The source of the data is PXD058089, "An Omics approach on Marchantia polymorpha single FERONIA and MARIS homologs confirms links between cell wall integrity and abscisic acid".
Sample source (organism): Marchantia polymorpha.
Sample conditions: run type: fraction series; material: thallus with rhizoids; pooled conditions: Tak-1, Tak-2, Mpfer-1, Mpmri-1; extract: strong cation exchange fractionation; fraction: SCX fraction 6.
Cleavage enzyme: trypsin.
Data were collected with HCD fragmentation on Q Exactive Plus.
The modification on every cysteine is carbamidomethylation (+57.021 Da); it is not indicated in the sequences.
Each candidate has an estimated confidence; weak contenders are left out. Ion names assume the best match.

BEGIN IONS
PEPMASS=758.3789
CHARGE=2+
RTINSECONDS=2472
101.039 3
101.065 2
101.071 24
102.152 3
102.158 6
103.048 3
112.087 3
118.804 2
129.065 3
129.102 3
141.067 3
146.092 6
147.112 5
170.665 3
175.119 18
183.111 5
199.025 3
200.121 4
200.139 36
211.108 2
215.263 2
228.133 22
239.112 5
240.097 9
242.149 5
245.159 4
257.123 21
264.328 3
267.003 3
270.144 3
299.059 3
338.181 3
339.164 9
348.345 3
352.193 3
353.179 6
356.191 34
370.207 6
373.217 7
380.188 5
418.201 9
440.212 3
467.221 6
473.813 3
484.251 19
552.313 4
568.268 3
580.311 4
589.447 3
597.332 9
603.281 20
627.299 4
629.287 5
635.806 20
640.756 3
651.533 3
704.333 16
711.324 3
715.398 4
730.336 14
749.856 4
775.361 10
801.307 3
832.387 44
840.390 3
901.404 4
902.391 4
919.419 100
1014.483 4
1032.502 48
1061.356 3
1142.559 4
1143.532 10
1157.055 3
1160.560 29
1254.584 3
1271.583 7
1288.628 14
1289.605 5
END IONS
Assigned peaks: 101.071 Imm-Q, 112.087 Imm-R-NH3, 129.065 int GA, 175.119 y1+, 200.139 a2+, 211.108 b2-NH3+, 228.133 b2+, 242.149 int LQ, 257.123 int QQ, 338.181 b3-H2O+, 339.164 b3-NH3+, 356.191 b3+, 370.207 int LQQ, 418.201 y4+, 467.221 b4-NH3+, 484.251 b4+, 580.311 b5-NH3+, 597.332 b5+, 603.281 y6+, 635.806 y13-H2O++, 704.333 y7+, 749.856 precursor-NH3++, 775.361 y8+, 832.387 y9+, 901.404 y10-H2O+, 902.391 y10-NH3+, 919.419 y10+, 1014.483 y11-H2O+, 1032.502 y11+, 1142.559 y12-H2O+, 1143.532 y12-NH3+, 1160.560 y12+, 1271.583 y13-NH3+, 1288.628 y13+
Suggested sequence: NLQQLSGATGQGGER (99%)
Modified residues: none
Molecular formula: C60H102N22O24
Theoretical neutral mass: 1514.7437 Da
Intensity explained: 76%
Cleavages seen: 10 of 14
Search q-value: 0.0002
Protein match: Uncharacterized protein (AXG93_1335s1110, A0A176W683)
Organism: Marchantia polymorpha
Measured neutral mass: 1514.743 Da
Order not fixed by the main ion series: N1-L2, G10-Q11, G12-E14